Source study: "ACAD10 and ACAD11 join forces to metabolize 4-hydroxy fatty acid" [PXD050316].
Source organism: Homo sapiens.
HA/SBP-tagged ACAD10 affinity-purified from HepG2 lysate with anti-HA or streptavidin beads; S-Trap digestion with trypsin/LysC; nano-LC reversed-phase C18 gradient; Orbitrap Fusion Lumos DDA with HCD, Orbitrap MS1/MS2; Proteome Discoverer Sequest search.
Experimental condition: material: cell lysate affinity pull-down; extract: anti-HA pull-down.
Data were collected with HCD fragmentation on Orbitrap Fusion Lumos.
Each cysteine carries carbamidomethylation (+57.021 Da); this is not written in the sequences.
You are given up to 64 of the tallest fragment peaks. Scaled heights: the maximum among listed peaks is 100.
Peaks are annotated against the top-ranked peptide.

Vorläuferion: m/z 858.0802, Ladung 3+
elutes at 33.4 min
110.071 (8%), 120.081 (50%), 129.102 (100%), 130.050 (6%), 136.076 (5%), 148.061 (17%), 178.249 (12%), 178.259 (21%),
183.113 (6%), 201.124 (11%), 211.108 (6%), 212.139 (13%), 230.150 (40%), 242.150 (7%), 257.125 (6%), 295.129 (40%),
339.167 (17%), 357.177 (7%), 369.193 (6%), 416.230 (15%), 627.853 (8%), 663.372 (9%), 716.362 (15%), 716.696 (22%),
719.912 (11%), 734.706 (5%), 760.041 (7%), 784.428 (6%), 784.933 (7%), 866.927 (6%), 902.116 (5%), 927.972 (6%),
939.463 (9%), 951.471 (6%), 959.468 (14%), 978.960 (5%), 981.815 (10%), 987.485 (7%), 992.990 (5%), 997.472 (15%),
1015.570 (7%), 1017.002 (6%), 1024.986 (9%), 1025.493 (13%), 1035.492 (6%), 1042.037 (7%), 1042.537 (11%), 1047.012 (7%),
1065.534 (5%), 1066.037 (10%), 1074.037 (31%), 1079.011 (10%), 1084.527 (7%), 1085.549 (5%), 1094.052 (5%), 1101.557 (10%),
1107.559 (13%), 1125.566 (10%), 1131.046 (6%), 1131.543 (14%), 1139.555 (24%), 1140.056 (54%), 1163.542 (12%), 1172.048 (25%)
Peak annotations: 148.061 [y1], 295.129 [y2], 1035.492 [y17(2+)], 1079.011 [y18(2+)], 1172.048 [y19(2+)], 230.150 [b2], 416.230 [b3], 1074.037 [b18(2+)], 1139.555 [b19(2+)], 130.050 [y1-18], 1047.012 [y18-64(2+)], 1140.056 [y19-64(2+)], 1163.542 [y19-17(2+)], 212.139 [b2-18], 663.372 [b11-17(2+)], 1065.534 [b18-17(2+)], 1131.046 [b19-17(2+)], 120.081 [F immonium], 1066.037 [b18-17(2+) 13C], 1131.543 [b19-17(2+) 13C]
Rank 1: TKWSLLQQQKTARSNM[Oxidation]DNMFE 0.80; or TKWSLLQQQKTARSNMDNM[Oxidation]FE 0.10
Localization is not certain.
Protein: Keratin, type II cytoskeletal 8 (KRT8, P05787)
Residues: 121-141
Taxon: Homo sapiens